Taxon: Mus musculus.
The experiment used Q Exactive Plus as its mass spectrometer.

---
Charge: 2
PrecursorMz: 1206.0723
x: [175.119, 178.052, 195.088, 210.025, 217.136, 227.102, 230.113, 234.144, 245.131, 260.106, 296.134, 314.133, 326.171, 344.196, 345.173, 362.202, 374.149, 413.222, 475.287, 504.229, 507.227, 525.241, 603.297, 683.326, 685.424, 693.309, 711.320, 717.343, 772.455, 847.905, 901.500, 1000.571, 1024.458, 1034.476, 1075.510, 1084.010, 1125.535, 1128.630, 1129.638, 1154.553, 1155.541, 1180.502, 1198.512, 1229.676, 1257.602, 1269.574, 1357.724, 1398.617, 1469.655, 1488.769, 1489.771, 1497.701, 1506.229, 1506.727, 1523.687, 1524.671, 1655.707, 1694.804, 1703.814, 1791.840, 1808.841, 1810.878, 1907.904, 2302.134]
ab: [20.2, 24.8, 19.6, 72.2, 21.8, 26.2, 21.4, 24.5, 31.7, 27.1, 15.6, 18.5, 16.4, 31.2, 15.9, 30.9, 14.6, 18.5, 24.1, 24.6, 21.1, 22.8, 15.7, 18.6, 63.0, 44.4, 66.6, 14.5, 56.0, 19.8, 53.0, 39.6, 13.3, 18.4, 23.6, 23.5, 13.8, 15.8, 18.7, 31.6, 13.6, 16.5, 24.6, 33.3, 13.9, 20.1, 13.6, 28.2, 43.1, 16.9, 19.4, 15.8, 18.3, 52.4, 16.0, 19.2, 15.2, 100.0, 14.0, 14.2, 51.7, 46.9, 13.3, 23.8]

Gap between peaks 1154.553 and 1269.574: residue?
Observed 115.021, residue mass 115.027, matched to aspartate (D).

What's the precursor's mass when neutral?
From (m/z − 1.00728) × 2 we get 2410.130 Da.

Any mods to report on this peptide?
Yes; carbamidomethylation on C4.

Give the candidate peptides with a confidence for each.
MIVC(cam)VNPKAEDYEESLQVMR - 99%

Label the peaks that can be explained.
y14 at 1694.804, y15 at 1808.841, y12 at 1469.655, b2 at 245.131, y9 at 1154.553, b3 at 344.196, y11 at 1398.617, b4 at 504.229, y18^2 at 1084.010, a2 at 217.136, y1 at 175.119, y10 at 1269.574, y14^2 at 847.905, y17^2 at 1034.476, b5 at 603.297, int(C(cam)VN) at 374.149, b6 at 717.343, b11 at 1257.602, b10-17 at 1125.535, y9 13C at 1155.541, y16 at 1907.904

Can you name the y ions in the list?
y1, y9, y10, y11, y12, y14, y15, y16, y17 and y18.

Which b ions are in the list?
b2, b3, b4, b5, b6 and b11.

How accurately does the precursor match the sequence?
Expected m/z 1206.0738; deviation -1.3 ppm.